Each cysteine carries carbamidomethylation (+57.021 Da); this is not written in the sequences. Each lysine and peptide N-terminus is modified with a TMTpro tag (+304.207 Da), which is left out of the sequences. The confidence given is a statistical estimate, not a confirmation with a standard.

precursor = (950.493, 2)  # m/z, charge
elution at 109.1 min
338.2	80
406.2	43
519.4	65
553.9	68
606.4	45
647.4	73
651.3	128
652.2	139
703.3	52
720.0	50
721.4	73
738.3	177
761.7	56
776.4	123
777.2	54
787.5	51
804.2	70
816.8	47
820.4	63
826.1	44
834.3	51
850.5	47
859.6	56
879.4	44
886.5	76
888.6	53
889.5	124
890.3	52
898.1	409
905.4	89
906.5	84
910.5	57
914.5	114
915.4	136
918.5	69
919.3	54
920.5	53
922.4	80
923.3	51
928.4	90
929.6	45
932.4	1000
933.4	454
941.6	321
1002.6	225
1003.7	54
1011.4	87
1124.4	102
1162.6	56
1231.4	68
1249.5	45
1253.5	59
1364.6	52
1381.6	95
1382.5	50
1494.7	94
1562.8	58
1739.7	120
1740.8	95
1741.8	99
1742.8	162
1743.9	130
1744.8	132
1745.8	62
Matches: {"TIQELLCSPSEYR": "99%"}
Monoisotopic mass: 1898.9733 Da; Share of listed intensity explained: 39%; Cleavages seen: 9 of 12; Protein's organism: Homo sapiens; Neutral mass: 1898.971 Da; Stretches of unproven order: P9-E11, Y12-R13
Annotated peaks:
338.2	80 "y2"
406.2	43 "b1"
519.4	65 "b2"
553.9	68 "y9-H2O 2+"
606.4	45 "unassigned"
647.4	73 "b3"
651.3	128 "y5"
652.2	139 "unassigned"
703.3	52 "unassigned"
720.0	50 "unassigned"
721.4	73 "y6-NH3"
738.3	177 "y6"
761.7	56 "unassigned"
776.4	123 "b4"
777.2	54 "unassigned"
787.5	51 "unassigned"
804.2	70 "unassigned"
816.8	47 "unassigned"
820.4	63 "unassigned"
826.1	44 "unassigned"
834.3	51 "unassigned"
850.5	47 "unassigned"
859.6	56 "unassigned"
879.4	44 "unassigned"
886.5	76 "unassigned"
888.6	53 "unassigned"
889.5	124 "b5"
890.3	52 "b5 isotope"
898.1	409 "y7"
905.4	89 "unassigned"
906.5	84 "unassigned"
910.5	57 "unassigned"
914.5	114 "unassigned"
915.4	136 "unassigned"
918.5	69 "unassigned"
919.3	54 "unassigned"
920.5	53 "unassigned"
922.4	80 "unassigned"
923.3	51 "unassigned"
928.4	90 "unassigned"
929.6	45 "unassigned"
932.4	1000 "unassigned"
933.4	454 "unassigned"
941.6	321 "p-H2O 2+"
1002.6	225 "b6"
1003.7	54 "b6 isotope"
1011.4	87 "y8"
1124.4	102 "y9"
1162.6	56 "b7"
1231.4	68 "unassigned"
1249.5	45 "b8"
1253.5	59 "y10"
1364.6	52 "y11-NH3"
1381.6	95 "y11"
1382.5	50 "y11 isotope"
1494.7	94 "y12"
1562.8	58 "b11"
1739.7	120 "unassigned"
1740.8	95 "unassigned"
1741.8	99 "unassigned"
1742.8	162 "unassigned"
1743.9	130 "unassigned"
1744.8	132 "unassigned"
1745.8	62 "unassigned"

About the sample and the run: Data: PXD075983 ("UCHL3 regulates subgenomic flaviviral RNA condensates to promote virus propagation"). Source species: Homo sapiens. Sample conditions: strain: HEK293; material: streptavidin pulldown of cell lysate; extract: biotinylated proteins (BASU proximity labelling, streptavidin enrichment); mixed conditions: ZIKV sfRNA-BoxB or control RNA motif, Zika virus or mock infection. Protease for the digest: trypsin. Tandem mass spectra were obtained on Q Exactive HF by means of CID fragmentation. Fragment masses are of low resolution, good to about 0.5 m/z.